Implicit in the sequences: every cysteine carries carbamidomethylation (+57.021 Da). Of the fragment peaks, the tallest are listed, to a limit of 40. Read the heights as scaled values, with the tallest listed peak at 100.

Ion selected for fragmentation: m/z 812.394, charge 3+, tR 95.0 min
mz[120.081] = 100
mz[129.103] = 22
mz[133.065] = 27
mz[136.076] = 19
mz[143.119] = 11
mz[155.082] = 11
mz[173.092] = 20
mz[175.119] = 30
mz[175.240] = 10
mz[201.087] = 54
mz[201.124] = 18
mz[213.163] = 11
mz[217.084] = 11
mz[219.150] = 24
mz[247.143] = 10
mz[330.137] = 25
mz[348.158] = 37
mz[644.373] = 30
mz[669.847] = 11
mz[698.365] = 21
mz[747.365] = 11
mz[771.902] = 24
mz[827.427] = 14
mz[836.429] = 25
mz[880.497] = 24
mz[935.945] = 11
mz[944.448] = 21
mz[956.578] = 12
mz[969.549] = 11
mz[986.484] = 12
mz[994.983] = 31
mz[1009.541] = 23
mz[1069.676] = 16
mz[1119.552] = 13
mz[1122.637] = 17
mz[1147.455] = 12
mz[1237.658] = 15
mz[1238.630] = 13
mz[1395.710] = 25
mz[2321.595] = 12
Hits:
* EAFVTSEEFGTDLEHVEVLQR (99%)
Formula: C107H163N27O38
Theoretical neutral mass: 2434.1652 Da
Measured neutral mass: 2434.160 Da
Stretches of unproven order: E1-A2, S6-E7, H15-V16, E17-Q20
What each peak is: 120.081 is Imm-F | 201.087 is b2 | 348.158 is b3 | 994.983 is y17 2+ | 644.373 is y5 | 175.119 is y1 | 836.429 is y14 2+ | 1395.710 is y12 | 219.150 is FV-CO internal | 880.497 is y7 | 771.902 is y13 2+ | 1009.541 is y8 | 944.448 is y16 2+ | 698.365 is y12 2+ | 173.092 is a2 | 201.124 is VT internal | 1122.637 is y9 | 1237.658 is y10 | 827.427 is y14-H2O 2+ | 986.484 is y17-NH3 2+ | 217.084 is SE internal | 935.945 is y16-NH3 2+ | 669.847 is y11 2+ | 247.143 is FV internal

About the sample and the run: Proteins were cut into peptides with trypsin. Note that the instrument was Q Exactive HF.